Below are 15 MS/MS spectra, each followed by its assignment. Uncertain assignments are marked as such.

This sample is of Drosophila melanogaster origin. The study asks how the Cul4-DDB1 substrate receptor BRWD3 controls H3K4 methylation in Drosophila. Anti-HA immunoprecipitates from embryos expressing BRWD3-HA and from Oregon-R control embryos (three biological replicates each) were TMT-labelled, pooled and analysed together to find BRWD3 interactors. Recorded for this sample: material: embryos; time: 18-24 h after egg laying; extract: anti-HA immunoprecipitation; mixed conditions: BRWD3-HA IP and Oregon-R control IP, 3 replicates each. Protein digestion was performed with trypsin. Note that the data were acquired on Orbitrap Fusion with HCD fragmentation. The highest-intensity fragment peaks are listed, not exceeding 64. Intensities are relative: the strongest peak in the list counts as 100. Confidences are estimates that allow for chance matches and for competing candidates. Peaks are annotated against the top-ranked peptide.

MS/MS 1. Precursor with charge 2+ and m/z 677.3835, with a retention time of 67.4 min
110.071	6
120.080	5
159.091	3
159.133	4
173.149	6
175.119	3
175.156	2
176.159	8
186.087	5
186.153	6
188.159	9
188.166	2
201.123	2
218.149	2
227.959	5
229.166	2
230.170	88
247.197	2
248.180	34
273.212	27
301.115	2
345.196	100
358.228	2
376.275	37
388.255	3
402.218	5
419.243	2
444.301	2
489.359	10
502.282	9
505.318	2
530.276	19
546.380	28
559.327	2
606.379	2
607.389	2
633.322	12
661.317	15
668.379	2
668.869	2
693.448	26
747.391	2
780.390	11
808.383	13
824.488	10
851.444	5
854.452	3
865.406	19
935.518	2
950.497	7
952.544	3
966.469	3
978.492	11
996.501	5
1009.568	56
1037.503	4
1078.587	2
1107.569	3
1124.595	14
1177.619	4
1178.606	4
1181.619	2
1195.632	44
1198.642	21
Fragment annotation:
* 120.080 = imm(F)
* 186.087 = GQ internal
* 230.170 = tag ion
* 345.196 = b1
* 376.275 = y1
* 402.218 = b2
* 489.359 = y2
* 502.282 = a3
* 530.276 = b3
* 546.380 = y3
* 633.322 = a4
* 661.317 = b4
* 668.379 = parent-H2O++
* 668.869 = parent-NH3++
* 693.448 = y4
* 780.390 = a5
* 808.383 = b5
* 824.488 = y5
* 865.406 = b6
* 935.518 = y6-NH3
* 950.497 = a7
* 952.544 = y6
* 978.492 = b7
* 1009.568 = y7
Best match: [TMT6plex]-N[Deamidated]GQMFGLK[TMT6plex] (99%)
Formula: C55[13C]8H102N12[15N]2O16S; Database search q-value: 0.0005; Protein match: Papilin (Ppn, Q868Z9); Observed mass: 1352.752 Da; Residues whose order the peaks leave open: none

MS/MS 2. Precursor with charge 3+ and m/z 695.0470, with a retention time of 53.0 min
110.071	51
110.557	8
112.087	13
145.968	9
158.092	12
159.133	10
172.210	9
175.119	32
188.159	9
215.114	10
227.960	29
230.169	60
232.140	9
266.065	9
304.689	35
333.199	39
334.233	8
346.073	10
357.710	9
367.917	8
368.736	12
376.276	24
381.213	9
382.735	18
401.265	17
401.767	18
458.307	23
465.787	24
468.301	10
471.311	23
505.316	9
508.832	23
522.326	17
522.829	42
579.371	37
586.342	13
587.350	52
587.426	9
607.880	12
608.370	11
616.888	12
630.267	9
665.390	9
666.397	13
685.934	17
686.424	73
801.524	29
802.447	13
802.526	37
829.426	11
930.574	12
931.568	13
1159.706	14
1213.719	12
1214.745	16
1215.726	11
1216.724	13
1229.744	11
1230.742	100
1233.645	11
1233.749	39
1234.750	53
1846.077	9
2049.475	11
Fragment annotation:
* 110.071 = imm(H)
* 230.169 = tag ion
* 304.689 = b4++
* 333.199 = b5++
* 376.276 = y1
* 382.735 = b6++
* 471.311 = b3
* 505.316 = y2
* 608.370 = b4
* 665.390 = b5
* 666.397 = b5 M+1
Best match: [TMT6plex]-LGAHGVLPSDASDQEK[TMT6plex] picked at isotope +1 (65%)
Observed mass: 2082.119 Da (M+1 peak)

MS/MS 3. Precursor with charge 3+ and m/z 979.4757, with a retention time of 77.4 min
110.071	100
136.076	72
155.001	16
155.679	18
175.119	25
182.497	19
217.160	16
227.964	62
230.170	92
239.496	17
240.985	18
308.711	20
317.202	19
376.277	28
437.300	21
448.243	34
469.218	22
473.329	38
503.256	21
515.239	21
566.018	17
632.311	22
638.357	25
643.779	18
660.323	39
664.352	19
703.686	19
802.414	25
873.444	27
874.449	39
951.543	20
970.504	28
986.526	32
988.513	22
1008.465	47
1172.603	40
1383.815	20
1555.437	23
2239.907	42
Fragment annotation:
* 110.071 = imm(H)
* 136.076 = imm(Y)
* 175.119 = y1
* 230.170 = tag ion
* 317.202 = b1
* 448.243 = b2
* 503.256 = y4
* 660.323 = b4
* 873.444 = y7
* 874.449 = y7 M+1
* 986.526 = y8
* 1008.465 = b8
* 1172.603 = y9
Best match: [TMT6plex]-SMPDYGGALYNNNHWLLQEAEQR picked at isotope +1 (85%)
Formula: C126[13C]4H192N35[15N]O40S; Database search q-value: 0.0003; Protein match: Smallish, isoform O (smash, A0A0B4K615); Observed mass: 2935.405 Da (M+1 peak); Residues whose order the peaks leave open: P3-D4, Y5-A8, L9-H14, L17-E19, A20-Q22

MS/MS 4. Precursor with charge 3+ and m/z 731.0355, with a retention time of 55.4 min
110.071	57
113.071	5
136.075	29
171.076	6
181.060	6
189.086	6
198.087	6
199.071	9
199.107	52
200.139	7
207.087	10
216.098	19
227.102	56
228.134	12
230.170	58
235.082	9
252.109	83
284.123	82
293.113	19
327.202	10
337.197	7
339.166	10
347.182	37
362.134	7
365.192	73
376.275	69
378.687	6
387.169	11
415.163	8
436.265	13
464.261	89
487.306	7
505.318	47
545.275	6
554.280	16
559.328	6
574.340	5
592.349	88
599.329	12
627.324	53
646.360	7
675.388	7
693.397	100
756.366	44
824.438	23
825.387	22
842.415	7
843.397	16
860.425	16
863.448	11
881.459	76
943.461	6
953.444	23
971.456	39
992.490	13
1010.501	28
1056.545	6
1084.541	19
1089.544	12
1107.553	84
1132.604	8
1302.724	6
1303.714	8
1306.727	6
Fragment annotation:
* 110.071 = imm(H)
* 136.075 = imm(Y)
* 171.076 = TS-H2O internal
* 189.086 = TS internal
* 198.087 = SQ-H2O internal
* 199.107 = PE-CO internal
* 200.139 = NI-CO internal
* 216.098 = SQ internal
* 227.102 = PE internal
* 228.134 = NI internal
* 230.170 = tag ion
* 235.082 = b2-NH3
* 252.109 = b2
* 284.123 = PEG internal
* 293.113 = YE internal
* 327.202 = NIV internal
* 337.197 = a3
* 347.182 = b3-H2O
* 365.192 = b3
* 376.275 = y1
* 378.687 = b6++
* 415.163 = PEGM internal
* 436.265 = a4
* 464.261 = b4
* 487.306 = y2-H2O
* 505.318 = y2
* 545.275 = y8-H2O++
* 554.280 = y8++
* 574.340 = y3-H2O
* 592.349 = y3
* 599.329 = a5
* 627.324 = b5
* 675.388 = y4-H2O
* 693.397 = y4
* 756.366 = b6
* 824.438 = y5
* 825.387 = b7-H2O
* 843.397 = b7
* 863.448 = y6-H2O
* 881.459 = y6
* 943.461 = a8
* 953.444 = b8-H2O
* 971.456 = b8
* 992.490 = y7-H2O
* 1010.501 = y7
* 1056.545 = a9
* 1084.541 = b9
* 1089.544 = y8-H2O
* 1107.553 = y8
Best match: HNIVYESQLPEGMTSEK[TMT6plex] (99%)
Formula: C92[13C]4H152N23[15N]O32S; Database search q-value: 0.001; Observed mass: 2190.085 Da; Residues whose order the peaks leave open: H1-N2

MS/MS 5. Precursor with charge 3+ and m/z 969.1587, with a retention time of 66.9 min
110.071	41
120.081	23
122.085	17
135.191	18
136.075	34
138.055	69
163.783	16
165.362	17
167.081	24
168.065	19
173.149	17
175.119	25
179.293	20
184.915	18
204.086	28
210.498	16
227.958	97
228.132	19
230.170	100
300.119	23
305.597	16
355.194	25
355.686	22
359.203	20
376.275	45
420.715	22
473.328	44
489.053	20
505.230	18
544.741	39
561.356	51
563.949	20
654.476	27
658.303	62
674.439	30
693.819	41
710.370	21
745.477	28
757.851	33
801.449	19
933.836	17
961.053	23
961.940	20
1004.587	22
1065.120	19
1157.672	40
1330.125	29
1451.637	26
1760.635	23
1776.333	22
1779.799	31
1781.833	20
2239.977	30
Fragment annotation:
* 110.071 = imm(H)
* 136.075 = imm(Y)
* 230.170 = tag ion
* 300.119 = PDS internal
* 355.686 = b4++
* 376.275 = y1
* 544.741 = b7++
* 561.356 = y3
* 658.303 = b9++
* 674.439 = y4
* 693.819 = b10++
* 710.370 = b4
* 745.477 = y5
* 757.851 = b11++
* 1157.672 = y9
Best match: [TMT6plex]-EVN[Deamidated]HMC[Carbamidomethyl]SLNAQAYPDSLALANK[TMT6plex] (80%)
Observed mass: 2904.454 Da

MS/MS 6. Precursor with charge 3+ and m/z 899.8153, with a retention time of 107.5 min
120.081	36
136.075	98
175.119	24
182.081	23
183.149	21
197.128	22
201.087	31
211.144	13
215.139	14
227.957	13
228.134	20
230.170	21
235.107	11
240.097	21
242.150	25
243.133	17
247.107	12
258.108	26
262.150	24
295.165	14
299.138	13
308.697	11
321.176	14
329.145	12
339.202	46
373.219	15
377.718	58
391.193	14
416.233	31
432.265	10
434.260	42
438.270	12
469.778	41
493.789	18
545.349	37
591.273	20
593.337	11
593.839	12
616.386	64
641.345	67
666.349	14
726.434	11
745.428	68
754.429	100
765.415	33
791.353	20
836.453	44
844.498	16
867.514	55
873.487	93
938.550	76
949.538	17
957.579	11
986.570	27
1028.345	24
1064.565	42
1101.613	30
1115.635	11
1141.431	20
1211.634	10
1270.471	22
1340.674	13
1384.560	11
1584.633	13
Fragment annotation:
* 136.075 = imm(Y)
* 182.081 = y1
* 230.170 = tag ion
* 295.165 = y2
* 339.202 = PQL internal
* 416.233 = b2
* 438.270 = PLQV internal
* 641.345 = b4
* 726.434 = a5
* 754.429 = b5
* 867.514 = b6
* 938.550 = b7
* 1101.613 = b8
Best match: [TMT6plex]-GEPQLIAYYTASLSNPLQVQLY (90%)
Formula: C122[13C]4H194N27[15N]O37; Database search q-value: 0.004; Protein match: Nuclear pore complex protein Nup107 (Nup107, Q9V466); Observed mass: 2696.424 Da; Residues whose order the peaks leave open: G1-E2, P3-Q4, Y9-Q20

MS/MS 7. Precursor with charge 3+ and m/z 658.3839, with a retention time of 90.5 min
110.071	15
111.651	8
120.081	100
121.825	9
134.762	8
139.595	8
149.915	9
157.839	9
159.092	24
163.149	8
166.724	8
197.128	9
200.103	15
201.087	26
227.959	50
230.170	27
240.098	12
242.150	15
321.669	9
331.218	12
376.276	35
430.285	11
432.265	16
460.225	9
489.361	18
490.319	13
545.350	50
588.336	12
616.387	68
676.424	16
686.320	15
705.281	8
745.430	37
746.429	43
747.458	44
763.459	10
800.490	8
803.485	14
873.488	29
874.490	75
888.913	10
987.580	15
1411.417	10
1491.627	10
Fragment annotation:
* 120.081 = imm(F)
* 230.170 = tag ion
* 331.218 = b1
* 376.276 = y1
* 430.285 = b2
* 489.361 = y2
* 676.424 = b4
* 747.458 = b5
* 803.485 = y5
Best match: [TMT6plex]-TVFVAFFQGEQLK[TMT6plex] picked at isotope +1 (99%)
Formula: C89[13C]8H148N18[15N]2O23; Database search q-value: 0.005; Observed mass: 1972.130 Da (M+1 peak); Residues whose order the peaks leave open: F3-V4, F6-Q8, G9-Q11

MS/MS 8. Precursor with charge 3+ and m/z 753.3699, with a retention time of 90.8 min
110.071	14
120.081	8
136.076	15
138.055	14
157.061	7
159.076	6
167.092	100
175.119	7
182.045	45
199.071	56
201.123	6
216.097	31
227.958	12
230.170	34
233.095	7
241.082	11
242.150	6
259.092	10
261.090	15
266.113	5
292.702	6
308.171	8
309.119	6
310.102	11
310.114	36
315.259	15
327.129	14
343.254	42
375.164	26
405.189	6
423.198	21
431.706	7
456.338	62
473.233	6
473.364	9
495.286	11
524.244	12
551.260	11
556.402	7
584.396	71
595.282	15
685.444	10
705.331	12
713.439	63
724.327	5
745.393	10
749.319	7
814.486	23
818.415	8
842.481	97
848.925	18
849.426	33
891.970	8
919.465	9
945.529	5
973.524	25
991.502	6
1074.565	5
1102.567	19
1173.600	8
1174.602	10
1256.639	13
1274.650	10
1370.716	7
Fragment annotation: nothing assigned
Best match: unknown
Observed mass: 2257.088 Da

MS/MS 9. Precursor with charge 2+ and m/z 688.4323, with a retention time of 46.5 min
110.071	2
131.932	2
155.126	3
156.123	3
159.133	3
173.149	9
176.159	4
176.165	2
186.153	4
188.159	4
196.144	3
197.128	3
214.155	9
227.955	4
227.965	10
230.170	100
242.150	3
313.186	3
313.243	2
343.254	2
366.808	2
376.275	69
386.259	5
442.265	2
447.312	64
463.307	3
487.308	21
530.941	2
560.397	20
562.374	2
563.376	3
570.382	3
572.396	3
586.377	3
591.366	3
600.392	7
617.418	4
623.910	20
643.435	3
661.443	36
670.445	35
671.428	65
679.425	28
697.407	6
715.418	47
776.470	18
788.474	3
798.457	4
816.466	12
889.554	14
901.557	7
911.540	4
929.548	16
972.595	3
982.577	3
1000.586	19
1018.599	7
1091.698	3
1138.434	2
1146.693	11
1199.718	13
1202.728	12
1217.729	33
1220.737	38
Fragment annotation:
* 230.170 = tag ion
* 376.275 = y1
* 447.312 = y2
* 487.308 = b2
* 560.397 = y3
* 572.396 = a3
* 586.377 = K[TMT6plex]LD internal
* 600.392 = b3
* 623.910 = y7++
* 643.435 = y4-H2O
* 661.443 = y4
* 679.425 = parent-H2O++
* 697.407 = b4-H2O
* 715.418 = b4
* 776.470 = y5
* 788.474 = a5
* 798.457 = b5-H2O
* 816.466 = b5
* 889.554 = y6
* 901.557 = a6
* 911.540 = b6-H2O
* 929.548 = b6
* 972.595 = a7
* 982.577 = b7-H2O
* 1000.586 = b7
Best match: EK[TMT6plex]LDTLAK[TMT6plex] (99%)
Formula: C56[13C]8H112N12[15N]2O18; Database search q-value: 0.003; Observed mass: 1374.850 Da; Residues whose order the peaks leave open: none

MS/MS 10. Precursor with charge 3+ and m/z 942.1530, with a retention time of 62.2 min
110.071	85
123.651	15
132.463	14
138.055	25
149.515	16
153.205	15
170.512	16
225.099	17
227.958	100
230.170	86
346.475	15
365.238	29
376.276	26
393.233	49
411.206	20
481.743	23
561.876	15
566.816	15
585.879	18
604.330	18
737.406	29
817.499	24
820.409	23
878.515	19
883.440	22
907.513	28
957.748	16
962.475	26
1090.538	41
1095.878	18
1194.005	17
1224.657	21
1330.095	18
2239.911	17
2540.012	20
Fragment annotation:
* 110.071 = imm(H)
* 230.170 = tag ion
* 365.238 = a1
* 376.276 = y1
* 393.233 = b1
* 604.330 = b3
* 737.406 = y4
* 820.409 = b5
* 907.513 = y6
* 962.475 = b7
* 1090.538 = b8
Best match: [TMT6plex]-YPNSEAAQLATSHTQSAVETMK[TMT6plex] picked at isotope +2 (90%)
Formula: C115[13C]8H198N30[15N]2O41S; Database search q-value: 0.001; Protein match: ATP-dependent RNA helicase (cg9143, Q6NQY9); Observed mass: 2823.437 Da (M+2 peak); Residues whose order the peaks leave open: P2-N3, S4-E5, L9-S16, A17-V18, E19-M21

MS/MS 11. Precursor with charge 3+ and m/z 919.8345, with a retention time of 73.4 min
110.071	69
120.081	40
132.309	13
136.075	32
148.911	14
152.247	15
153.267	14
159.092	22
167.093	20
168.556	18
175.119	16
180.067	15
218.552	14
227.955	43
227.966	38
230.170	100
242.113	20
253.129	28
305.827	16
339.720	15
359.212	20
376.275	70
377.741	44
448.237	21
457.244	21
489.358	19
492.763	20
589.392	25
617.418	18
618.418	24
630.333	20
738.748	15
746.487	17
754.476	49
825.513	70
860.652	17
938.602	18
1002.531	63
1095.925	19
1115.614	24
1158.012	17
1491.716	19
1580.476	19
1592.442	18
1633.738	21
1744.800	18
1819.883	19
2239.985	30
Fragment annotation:
* 110.071 = imm(H)
* 230.170 = tag ion
* 359.212 = b1
* 376.275 = y1
* 377.741 = y4++
* 489.358 = y2
* 617.418 = y3
* 618.418 = y3 M+1
* 630.333 = b4
* 754.476 = y4
* 825.513 = y5
* 938.602 = y6
* 1002.531 = b8
* 1115.614 = b9
Best match: [TMT6plex]-EPSSLTSALSSSDAQQIAHQLK[TMT6plex] picked at isotope +1 (99%)
Formula: C112[13C]8H200N30[15N]2O41; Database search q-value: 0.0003; Protein match: Regulatory protein zeste (prod, Q7JNE1); Observed mass: 2756.482 Da (M+1 peak); Residues whose order the peaks leave open: P2-S4, L5-A8, S10-Q16

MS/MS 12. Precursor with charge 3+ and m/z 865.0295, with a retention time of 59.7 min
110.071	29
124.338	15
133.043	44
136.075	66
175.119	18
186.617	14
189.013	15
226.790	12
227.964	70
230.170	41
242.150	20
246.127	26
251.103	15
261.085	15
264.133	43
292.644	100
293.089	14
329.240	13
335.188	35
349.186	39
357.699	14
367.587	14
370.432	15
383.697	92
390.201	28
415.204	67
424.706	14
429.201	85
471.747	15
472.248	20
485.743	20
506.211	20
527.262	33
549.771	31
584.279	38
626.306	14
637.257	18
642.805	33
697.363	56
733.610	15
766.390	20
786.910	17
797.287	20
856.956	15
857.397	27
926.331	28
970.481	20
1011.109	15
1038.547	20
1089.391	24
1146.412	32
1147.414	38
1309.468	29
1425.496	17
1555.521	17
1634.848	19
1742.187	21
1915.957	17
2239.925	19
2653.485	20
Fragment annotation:
* 110.071 = imm(H)
* 133.043 = imm(C(cam))
* 136.075 = imm(Y)
* 175.119 = y1
* 230.170 = tag ion
* 242.150 = LQ internal
* 264.133 = b2++
* 292.644 = b3++
* 349.186 = b4++
* 390.201 = b1
* 429.201 = b5++
* 485.743 = b6++
* 506.211 = y4
* 527.262 = b2
* 549.771 = b7++
* 584.279 = b3
* 637.257 = y5
* 642.805 = b9++
* 697.363 = b4
* 797.287 = y6
* 857.397 = b5
* 926.331 = y7
* 970.481 = b6
* 1089.391 = y8
* 1146.412 = y9
* 1147.414 = y9 M+1
* 1309.468 = y10
Best match: [TMT6plex]-C[Carbamidomethyl]HGLC[Carbamidomethyl]LQADYGYEC[Carbamidomethyl]MC[Carbamidomethyl]GNR (99%)
Formula: C102[13C]4H162N31[15N]O34S5; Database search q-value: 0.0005; Observed mass: 2592.067 Da; Residues whose order the peaks leave open: A8-D9, C16-N18

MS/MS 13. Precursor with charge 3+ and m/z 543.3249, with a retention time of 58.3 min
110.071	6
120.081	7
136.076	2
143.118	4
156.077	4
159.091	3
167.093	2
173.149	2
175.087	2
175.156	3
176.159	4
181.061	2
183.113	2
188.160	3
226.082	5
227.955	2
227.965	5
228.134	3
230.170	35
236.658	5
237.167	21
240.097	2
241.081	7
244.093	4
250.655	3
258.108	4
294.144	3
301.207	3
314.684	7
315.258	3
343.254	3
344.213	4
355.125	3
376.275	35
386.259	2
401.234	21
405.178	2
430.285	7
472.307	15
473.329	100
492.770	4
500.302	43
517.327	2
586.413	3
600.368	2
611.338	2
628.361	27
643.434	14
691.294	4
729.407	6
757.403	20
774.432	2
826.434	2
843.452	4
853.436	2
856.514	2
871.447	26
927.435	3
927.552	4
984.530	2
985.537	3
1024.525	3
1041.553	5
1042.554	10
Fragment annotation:
* 226.082 = EN-H2O internal
* 228.134 = VQ internal
* 230.170 = tag ion
* 237.167 = y2++
* 240.097 = QE-H2O internal
* 244.093 = EN internal
* 258.108 = QE internal
* 344.213 = b1
* 376.275 = y1
* 401.234 = b2
* 472.307 = a3
* 473.329 = y2
* 500.302 = b3
* 586.413 = y3
* 600.368 = a4
* 611.338 = b4-NH3
* 628.361 = b4
* 643.434 = y4
* 729.407 = a5
* 757.403 = b5
* 843.452 = a6
* 853.436 = b6-H2O
* 871.447 = b6
* 984.530 = b7
* 985.537 = b7 M+1
* 1024.525 = b8-NH3
* 1041.553 = b8
* 1042.554 = b8 M+1
Best match: [TMT6plex]-NGVQENLGLPK[TMT6plex] picked at isotope +1 (99%)
Formula: C66[13C]8H125N17[15N]2O21; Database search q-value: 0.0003; Protein match: Malate dehydrogenase, mitochondrial (Mdh2, Q9VEB1); Observed mass: 1626.953 Da (M+1 peak); Residues whose order the peaks leave open: none

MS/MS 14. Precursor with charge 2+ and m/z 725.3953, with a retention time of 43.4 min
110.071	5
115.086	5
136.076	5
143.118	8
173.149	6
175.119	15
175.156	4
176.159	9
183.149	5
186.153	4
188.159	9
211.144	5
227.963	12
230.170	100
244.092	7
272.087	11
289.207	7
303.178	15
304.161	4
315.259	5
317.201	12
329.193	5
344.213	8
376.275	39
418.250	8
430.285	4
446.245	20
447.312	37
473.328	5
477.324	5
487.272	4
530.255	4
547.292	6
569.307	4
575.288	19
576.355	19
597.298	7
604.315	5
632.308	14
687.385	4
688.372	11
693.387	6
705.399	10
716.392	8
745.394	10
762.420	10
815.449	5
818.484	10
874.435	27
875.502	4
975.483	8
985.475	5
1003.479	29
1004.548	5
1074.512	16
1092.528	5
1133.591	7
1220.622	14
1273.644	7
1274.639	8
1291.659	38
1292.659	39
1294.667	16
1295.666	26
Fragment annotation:
* 230.170 = tag ion
* 289.207 = a1
* 317.201 = b1
* 376.275 = y1
* 418.250 = a2
* 430.285 = y2-NH3
* 446.245 = b2
* 447.312 = y2
* 576.355 = y3
* 604.315 = a3
* 632.308 = b3
* 687.385 = y4-H2O
* 688.372 = y4-NH3
* 705.399 = y4
* 716.392 = parent-H2O++
* 745.394 = b4
* 818.484 = y5
* 874.435 = b5
* 975.483 = a6
* 985.475 = b6-H2O
* 1003.479 = b6
* 1004.548 = y6
* 1074.512 = b7
* 1133.591 = y7
Best match: [TMT6plex]-SEE[Carbamidomethyl]LEEAK[TMT6plex] (65%); else [TMT6plex]-SEELE[Carbamidomethyl]EAK[TMT6plex] (5%)
Observed mass: 1448.776 Da

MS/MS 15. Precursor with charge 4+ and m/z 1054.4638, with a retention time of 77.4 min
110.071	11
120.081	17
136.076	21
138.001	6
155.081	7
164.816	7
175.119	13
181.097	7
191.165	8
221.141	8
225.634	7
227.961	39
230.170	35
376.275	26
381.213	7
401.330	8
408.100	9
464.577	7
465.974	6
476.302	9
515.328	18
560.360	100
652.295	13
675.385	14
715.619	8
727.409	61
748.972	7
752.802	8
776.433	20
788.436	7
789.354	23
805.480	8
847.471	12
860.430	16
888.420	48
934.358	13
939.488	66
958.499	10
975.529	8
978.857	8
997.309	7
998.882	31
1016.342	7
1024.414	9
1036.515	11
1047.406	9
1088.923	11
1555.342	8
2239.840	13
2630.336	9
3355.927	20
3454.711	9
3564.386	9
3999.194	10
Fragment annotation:
* 110.071 = imm(H)
* 120.081 = imm(F)
* 136.076 = imm(Y)
* 230.170 = tag ion
* 376.275 = y1
* 408.100 = C[Carbamidomethyl]SC[Carbamidomethyl] internal
* 560.360 = y3
* 652.295 = b3
* 675.385 = y4
* 752.802 = b10++
* 776.433 = y5
* 789.354 = b4
* 847.471 = y6
* 860.430 = a5
* 888.420 = b5
* 934.358 = b13++
* 958.499 = y7-NH3
* 975.529 = y7
* 998.882 = b14++
* 1047.406 = b15++
* 1088.923 = b16-H2O++
Best match: [TMT6plex]-FC[Carbamidomethyl]DHVPDC[Carbamidomethyl]EDM[Oxidation]TDEPTIC[Carbamidomethyl]SC[Carbamidomethyl]FTYLQATDPSK[TMT6plex] picked at isotope +1 (90%)
Formula: C172[13C]8H271N41[15N]2O63S5; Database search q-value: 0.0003; Protein match: Serine protease ndl (ndl, P98159); Observed mass: 4213.826 Da (M+1 peak); Residues whose order the peaks leave open: F1-D3, P6-D10, M11-D13, T16-L24, P29-S30